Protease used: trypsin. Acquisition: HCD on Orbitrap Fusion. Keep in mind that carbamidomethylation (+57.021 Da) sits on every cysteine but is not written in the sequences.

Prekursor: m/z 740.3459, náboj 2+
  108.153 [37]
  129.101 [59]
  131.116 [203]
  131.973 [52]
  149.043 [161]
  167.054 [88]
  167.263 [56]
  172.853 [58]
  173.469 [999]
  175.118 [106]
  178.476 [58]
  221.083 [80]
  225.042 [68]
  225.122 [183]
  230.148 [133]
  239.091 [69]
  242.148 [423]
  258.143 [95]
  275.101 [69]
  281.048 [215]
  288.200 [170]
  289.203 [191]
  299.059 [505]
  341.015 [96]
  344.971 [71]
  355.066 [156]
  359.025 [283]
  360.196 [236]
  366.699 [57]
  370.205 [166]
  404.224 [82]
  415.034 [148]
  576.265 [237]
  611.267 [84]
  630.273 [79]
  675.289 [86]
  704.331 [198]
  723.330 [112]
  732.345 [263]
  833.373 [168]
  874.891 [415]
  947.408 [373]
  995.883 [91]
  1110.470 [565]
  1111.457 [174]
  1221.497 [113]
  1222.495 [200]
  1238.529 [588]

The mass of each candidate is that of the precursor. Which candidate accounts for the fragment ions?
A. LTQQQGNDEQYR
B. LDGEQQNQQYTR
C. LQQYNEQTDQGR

Answer: C

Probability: 0.99
Annotation:
- 175.118: y1
- 225.122: b2-NH3
- 242.148: b2
- 360.196: y3
- 370.205: b3
- 576.265: y5
- 675.289: y11-NH3++
- 704.331: y6
- 833.373: y7
- 947.408: y8
- 1110.470: y9
- 1221.497: y10-NH3
- 1238.529: y10